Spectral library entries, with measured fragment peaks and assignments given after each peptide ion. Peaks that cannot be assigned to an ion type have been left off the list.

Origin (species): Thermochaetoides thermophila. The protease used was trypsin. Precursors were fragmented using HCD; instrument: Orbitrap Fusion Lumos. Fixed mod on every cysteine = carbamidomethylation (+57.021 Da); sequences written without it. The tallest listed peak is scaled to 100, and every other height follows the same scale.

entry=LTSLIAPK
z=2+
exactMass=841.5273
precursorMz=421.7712
Peak m/z|intensity|assignment
187.144|50.2|a2
197.129|8.4|b2-H2O
201.123|12.1|int SL
215.139|21.6|b2
226.155|11.4|y2-H2O
244.165|100.0|y2
284.160|15.7|b3-H2O
296.197|2.0|int SLI-H2O
297.193|3.8|y3-H2O
302.171|7.8|b3
314.207|19.6|int SLI
315.203|44.5|y3
415.255|5.9|b4
428.287|16.7|y4
541.371|7.0|y5
610.390|3.6|y6-H2O
628.403|67.8|y6
711.437|3.3|y7-H2O
729.450|50.0|y7
END
Estimated probability: 0.99